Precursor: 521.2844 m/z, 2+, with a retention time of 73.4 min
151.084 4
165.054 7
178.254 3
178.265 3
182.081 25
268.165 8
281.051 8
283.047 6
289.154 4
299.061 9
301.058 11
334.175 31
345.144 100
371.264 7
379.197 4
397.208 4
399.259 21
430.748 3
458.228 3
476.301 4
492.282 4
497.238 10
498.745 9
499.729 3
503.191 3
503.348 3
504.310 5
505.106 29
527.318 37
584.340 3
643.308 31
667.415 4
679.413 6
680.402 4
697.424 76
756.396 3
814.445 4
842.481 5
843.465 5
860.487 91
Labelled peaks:
y1 +Y 182.08
y2 +Y 345.14
y3 +L 458.23
y5 +QG 643.31
y6 +L 756.40
b4 399.26
b5 +Q 527.32
b6 +G 584.34
b7 +L 697.42
b8 +Y 860.49
y4-18 497.24
b3-18 268.17
b7-18 679.41
b7-17 680.40
b8-18 842.48
b8-17 843.47
a4 371.26
internal-GLY 334.18
Match: LTALQGLYY
Chance of being right: 0.99
Could also be: none in contention
Molecular formula: C50H76N10O14; Backbone bonds with an ion: 6 of 8; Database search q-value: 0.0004; Protein match: Cohesin subunit SA-2 (STAG2, Q8N3U4); Residues: 348-356; Observed mass: 1040.554 Da

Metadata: Sample species: Homo sapiens. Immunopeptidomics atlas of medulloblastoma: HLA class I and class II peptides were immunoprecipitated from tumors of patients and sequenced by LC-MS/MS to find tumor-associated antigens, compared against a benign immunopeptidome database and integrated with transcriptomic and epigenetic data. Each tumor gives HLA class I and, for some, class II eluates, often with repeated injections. Experimental condition: material: brain tumor tissue; clinical group: medulloblastoma; extract: HLA class I immunoprecipitation (W6/32). No enzymatic digestion preceded the measurement of these peptides. Note that the data were acquired on Orbitrap Fusion Lumos with CID fragmentation.